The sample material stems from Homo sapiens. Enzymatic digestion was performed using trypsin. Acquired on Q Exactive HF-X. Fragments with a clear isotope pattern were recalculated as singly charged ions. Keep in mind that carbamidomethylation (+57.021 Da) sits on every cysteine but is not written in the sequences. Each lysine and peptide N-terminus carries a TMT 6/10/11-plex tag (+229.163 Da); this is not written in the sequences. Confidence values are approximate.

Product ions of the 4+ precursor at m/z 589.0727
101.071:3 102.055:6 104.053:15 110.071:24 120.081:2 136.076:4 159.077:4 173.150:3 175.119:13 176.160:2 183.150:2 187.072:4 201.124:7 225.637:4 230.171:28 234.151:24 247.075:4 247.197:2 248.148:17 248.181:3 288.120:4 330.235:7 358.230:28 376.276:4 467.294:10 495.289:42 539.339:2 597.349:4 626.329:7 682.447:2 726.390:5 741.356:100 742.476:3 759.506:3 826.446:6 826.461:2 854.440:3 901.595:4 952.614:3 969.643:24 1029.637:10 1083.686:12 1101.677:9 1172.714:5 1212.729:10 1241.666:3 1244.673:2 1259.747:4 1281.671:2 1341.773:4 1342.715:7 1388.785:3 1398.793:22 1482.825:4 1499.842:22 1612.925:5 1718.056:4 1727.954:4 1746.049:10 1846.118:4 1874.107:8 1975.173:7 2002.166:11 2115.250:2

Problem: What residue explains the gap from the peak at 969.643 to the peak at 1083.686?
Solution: The match is asparagine (N): gap 114.043, residue mass 114.043.

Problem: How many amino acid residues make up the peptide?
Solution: The peptide has 16 residues.

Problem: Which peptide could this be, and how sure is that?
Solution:
#1 QHMDITGEENPLNKLR: 99%

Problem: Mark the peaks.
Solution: y1 = 175.119 | y4 = 759.506 | y6 = 969.643 | y7 = 1083.686 | y8 = 1212.729 | y9 = 1341.773 | y10 = 1398.793 | y11 = 1499.842 | y12 = 1612.925 | y13 = 1727.954 | b1 = 358.230 | b2 = 495.289 | b2(2+) = 248.148 | b3 = 626.329 | b4 = 741.356 | b5 = 854.440 | y4-17 = 742.476 | y6-17 = 952.614 | y11-17 = 1482.825 | a1 = 330.235 | a2 = 467.294 | a5 = 826.446 | int TG = 159.077 | int GE = 187.072 | int MD = 247.075 | int TGE = 288.120 | int PLNK = 682.447 | immonium Q = 101.071 | immonium E = 102.055 | immonium M = 104.053 | immonium H = 110.071 | tag ion = 230.171